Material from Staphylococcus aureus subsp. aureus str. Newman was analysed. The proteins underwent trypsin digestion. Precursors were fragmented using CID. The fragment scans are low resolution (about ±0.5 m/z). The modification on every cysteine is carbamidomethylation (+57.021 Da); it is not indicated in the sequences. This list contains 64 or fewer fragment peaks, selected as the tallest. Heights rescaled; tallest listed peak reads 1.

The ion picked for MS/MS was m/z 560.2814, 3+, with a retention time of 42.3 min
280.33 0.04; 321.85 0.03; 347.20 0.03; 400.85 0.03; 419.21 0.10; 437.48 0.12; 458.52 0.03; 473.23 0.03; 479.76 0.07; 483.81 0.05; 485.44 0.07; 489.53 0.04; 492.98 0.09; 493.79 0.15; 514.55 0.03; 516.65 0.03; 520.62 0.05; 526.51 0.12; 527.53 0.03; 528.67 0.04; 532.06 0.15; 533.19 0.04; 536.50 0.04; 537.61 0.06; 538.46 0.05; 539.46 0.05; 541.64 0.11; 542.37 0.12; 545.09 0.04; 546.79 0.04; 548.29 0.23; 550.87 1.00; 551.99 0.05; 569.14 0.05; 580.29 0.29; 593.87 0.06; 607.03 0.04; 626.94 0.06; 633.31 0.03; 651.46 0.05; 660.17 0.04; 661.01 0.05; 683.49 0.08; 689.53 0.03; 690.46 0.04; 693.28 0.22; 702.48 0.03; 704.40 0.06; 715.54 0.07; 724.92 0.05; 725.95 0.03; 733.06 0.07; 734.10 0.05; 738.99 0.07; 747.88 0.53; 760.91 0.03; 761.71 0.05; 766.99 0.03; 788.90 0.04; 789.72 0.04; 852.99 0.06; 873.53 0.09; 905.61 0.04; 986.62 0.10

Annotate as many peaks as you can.
b8++ (437.48), y4 or y13-H2O+++ (492.98), b9++ (493.79), b10-H2O++ (541.64), y5 (580.29), y11++ (661.01), y6 (693.28), y12++ (704.40), y13++ (747.88), b8 (873.53), b9 (986.62)

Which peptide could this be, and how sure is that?
ALSSEQKEILSDACK
Probability: 0.99

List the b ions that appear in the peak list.
b8 and b9.

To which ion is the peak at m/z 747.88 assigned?
The ion at m/z 747.88 is y13++, corresponding to the last 13 residues (SSEQKEILSDACK), charge 2+.

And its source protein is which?
Ribitol-5-phosphate cytidylyltransferase 2 (tarI2, P65176), residues 183 to 197.

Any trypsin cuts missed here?
Missed after K7; count 1.